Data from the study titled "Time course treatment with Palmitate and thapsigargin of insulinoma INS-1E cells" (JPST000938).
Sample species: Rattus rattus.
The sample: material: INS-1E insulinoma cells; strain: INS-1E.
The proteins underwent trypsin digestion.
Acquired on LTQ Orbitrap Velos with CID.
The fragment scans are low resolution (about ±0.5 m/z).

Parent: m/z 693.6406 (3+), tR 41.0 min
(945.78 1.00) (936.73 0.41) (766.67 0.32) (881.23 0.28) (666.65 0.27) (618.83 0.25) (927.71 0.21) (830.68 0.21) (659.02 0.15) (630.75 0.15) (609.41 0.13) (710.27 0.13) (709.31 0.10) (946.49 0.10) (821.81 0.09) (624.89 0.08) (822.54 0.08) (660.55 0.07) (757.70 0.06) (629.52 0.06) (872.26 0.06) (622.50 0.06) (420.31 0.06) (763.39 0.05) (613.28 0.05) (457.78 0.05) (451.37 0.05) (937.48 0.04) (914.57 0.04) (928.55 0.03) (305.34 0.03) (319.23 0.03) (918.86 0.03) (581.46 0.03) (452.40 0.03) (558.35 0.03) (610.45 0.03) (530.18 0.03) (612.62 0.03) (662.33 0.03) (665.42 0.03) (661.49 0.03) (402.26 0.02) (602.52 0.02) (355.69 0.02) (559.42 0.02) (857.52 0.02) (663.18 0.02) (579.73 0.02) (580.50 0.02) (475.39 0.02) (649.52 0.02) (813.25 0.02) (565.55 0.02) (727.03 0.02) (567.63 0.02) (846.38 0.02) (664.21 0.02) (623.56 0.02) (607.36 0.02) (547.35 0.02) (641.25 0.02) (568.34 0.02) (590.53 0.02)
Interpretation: [Acetyl]-M[Oxidation]ETQNTGTEDGFTPVTHR, probability 0.99
Modifications: acetylation on the N-terminus and oxidation on M1
Chemical formula: C85H131N25O34S
Precursor error: -0.5 ppm
Explained intensity: 57%
Residues the ladder does not order: G7-D10, P14-R18
Explained peaks: y(17)++ 945.78; y(17)-H2O++ 936.73; y(14)++ 766.67; y(16)++ 881.23; y(15)++ 830.68; y(12)++ 659.02; y(11)++ or y(17)+++ 630.75; y(5) 609.41; y(6) 710.27; y(13)++ 709.31; b(3) 420.31; b(6) 763.39; y(8) 914.57; b(2) 319.23; y(5) isotope 610.45; b(5) 662.33; y(7) 857.52